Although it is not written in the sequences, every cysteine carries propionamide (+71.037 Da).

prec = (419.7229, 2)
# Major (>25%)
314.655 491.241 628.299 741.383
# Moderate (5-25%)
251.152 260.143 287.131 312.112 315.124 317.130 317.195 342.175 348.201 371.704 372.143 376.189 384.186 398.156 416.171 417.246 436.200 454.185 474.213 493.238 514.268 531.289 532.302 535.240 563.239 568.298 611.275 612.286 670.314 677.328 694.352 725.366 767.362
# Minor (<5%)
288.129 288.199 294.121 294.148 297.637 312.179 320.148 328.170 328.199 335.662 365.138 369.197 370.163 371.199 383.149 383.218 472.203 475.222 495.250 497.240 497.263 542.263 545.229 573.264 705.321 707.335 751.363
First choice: PLHCAAR
Estimated confidence: 90%
Alternatives: n/a
Calculated mass: 837.4279 Da; Precursor mass error: +3.9 ppm; Precursor neutral mass: 837.431 Da; Termini: one end was not made by the enzyme
Peak identities:
m/z 251.152: internal LH
m/z 312.112: internal HC
m/z 314.655: y(5)^2+
m/z 317.130: internal CAA
m/z 317.195: y(3)
m/z 348.201: b(3)
m/z 371.199: y(6)^2+
m/z 383.149: internal HCA
m/z 454.185: internal HCAA
m/z 474.213: y(4)-17
m/z 491.241: y(4)
m/z 611.275: y(5)-17
m/z 628.299: y(5)
m/z 741.383: y(6)

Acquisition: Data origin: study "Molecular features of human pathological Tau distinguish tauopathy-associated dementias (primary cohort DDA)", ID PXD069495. Sample origin: Homo sapiens. Recorded for this sample: material: cerebral cortex; clinical group: Alzheimer disease; extract: sarkosyl-insoluble fraction. Protein digestion was performed with trypsin. Instrument of acquisition: timsTOF Pro.